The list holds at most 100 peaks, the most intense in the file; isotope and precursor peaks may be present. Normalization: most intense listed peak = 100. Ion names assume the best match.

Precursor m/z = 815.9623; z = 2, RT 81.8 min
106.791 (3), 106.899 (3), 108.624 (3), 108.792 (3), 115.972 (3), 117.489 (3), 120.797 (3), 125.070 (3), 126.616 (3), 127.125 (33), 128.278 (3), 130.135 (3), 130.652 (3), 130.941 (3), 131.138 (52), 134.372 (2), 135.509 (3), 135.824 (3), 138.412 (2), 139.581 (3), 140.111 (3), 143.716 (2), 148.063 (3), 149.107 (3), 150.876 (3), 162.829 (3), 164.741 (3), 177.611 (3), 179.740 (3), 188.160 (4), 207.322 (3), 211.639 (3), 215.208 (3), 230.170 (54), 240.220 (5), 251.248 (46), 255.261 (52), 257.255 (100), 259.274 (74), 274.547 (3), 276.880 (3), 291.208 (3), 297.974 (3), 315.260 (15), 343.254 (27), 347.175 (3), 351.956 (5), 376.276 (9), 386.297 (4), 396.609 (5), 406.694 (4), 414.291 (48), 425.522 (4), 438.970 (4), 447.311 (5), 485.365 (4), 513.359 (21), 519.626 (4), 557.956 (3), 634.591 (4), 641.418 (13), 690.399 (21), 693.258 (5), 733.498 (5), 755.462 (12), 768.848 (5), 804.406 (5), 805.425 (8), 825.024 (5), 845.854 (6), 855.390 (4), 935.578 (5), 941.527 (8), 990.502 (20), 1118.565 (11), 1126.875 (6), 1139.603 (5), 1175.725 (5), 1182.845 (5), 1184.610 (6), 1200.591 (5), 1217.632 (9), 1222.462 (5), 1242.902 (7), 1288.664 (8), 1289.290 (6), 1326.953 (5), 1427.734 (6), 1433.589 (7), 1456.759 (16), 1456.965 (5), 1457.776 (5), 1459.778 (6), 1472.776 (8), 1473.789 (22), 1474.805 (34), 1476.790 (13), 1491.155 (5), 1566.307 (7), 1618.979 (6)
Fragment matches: 376.276 = y_1 +K(+229.16), 447.311 = y_2 +A, 690.399 = y_4 +NE, 805.425 = y_5 +D, 990.502 = y_7 +NA, 1118.565 = y_8 +Q, 1217.632 = y_9 +V, 1288.664 = y_10 +A, 343.254 = b_1 +(+229.16)-L, 414.291 = b_2 +A, 513.359 = b_3 +V, 641.418 = b_4 +Q, 755.462 = b_5 +N, 941.527 = b_7 +AD, 1184.610 = b_9 +NE, 315.260 = a_1, 386.297 = a_2, 485.365 = a_3, 230.170 = tag ion, 127.125 = reporter ion, 130.135 = reporter ion, 131.138 = reporter ion
Putative IDs:
- (+229.16)-LAVQNADNEAK(+229.16) | secure
Modified residues: a TMT 6/10/11-plex tag on the N-terminus and a TMT 6/10/11-plex tag on K11; Calculated monoisotopic mass: 1629.9092 Da; Share of listed intensity explained: 38%; Bond coverage: 9 of 10; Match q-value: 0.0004; Source protein: protein-glutamine gamma-glutamyltransferase (MGAL_10B067886, A0A8B6FD26); Position in protein: 600-610; Taxon: Mytilus galloprovincialis; Order not fixed by the main ion series: N8-E9

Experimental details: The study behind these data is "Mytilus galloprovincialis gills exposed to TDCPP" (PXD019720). The sample was obtained from Mytilus galloprovincialis. Conditions of this sample: run type: fraction series; material: gills; mixed conditions: control, solvent control (acetone) and TDCPP 10 µg/L at 7 and 28 days; extract: high pH reversed-phase peptide fraction; fraction: fraction 3. Digestion of the proteins employed trypsin. What were the spectra measured on? LTQ Orbitrap Elite.